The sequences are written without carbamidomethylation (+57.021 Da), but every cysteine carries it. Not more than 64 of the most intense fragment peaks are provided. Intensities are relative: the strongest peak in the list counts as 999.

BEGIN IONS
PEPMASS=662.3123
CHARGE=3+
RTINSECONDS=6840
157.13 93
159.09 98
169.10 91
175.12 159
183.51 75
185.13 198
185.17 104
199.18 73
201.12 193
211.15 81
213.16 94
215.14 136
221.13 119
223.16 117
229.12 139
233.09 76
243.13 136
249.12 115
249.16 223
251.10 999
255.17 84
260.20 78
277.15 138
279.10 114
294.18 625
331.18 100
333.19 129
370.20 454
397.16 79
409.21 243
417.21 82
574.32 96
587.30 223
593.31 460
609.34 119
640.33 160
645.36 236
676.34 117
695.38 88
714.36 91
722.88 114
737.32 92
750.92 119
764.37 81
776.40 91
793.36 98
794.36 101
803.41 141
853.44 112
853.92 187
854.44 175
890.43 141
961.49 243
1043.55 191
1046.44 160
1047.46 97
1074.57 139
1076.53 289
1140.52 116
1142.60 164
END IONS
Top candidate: DYTYYHVEIAHPYWK [secure]
Molecular formula: C97H125N21O25; Calculated monoisotopic mass: 1983.9155 Da; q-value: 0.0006; Species: Aquifex aeolicus; Precursor neutral mass: 1983.915 Da; Residues the ladder does not order: D1-Y2, E8-H11, P12-Y13, W14-K15
Peaks accounted for: 159.09 [immonium W] | 251.10 [a2] | 279.10 [b2] | 333.19 [y2] | 593.31 [y4] | 640.33 [y10++] | 803.41 [y12++] | 853.92 [y13++] | 1043.55 [y8] | 1142.60 [y9]

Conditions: Sample origin: Aquifex aeolicus. Conditions of this sample: strain: VF5; material: cells; medium: SME mineral medium with thiosulfate under H2/CO2; time: late exponential phase; extract: total protein extract (5% SDS), S-Trap digestion. The digestion used trypsin. Fragmentation: HCD; instrument: Q Exactive.